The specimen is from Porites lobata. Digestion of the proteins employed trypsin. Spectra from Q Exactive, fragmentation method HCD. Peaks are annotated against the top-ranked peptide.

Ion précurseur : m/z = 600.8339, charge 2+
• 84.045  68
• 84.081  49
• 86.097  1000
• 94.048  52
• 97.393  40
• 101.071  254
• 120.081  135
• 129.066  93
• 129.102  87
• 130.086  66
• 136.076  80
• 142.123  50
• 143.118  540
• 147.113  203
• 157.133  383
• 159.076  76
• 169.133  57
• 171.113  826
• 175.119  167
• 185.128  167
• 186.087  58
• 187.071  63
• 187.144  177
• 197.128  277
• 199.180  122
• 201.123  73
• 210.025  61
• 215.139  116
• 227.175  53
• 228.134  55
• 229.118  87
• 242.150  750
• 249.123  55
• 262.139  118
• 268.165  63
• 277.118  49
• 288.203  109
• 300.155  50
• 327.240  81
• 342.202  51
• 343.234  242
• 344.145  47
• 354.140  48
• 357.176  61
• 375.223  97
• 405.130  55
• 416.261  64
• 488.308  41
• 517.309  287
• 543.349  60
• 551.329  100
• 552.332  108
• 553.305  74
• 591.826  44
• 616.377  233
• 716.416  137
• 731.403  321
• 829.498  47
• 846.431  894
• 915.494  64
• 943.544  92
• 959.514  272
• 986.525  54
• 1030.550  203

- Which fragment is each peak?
  175.119 y1 +R, 288.203 y2 +L, 416.261 y3 +Q, 517.309 y4 +T, 616.377 y5 +V, 731.403 y6 +D, 846.431 y7 +D, 959.514 y8 +I, 1030.550 y9 +A, 171.113 b2 +GL, 242.150 b3 +A, 143.118 a2, 591.826 p-H2O(2+), 157.133 int LA-CO, 185.128 int LA, 201.123 int VT, 229.118 int ID, 300.155 int AID, 344.145 int IDD, 84.045 Q-NH3 immonium, 86.097 L/I immonium, 101.071 Q immonium

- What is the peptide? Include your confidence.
  GLAIDDVTQLR
Certainty: 0.99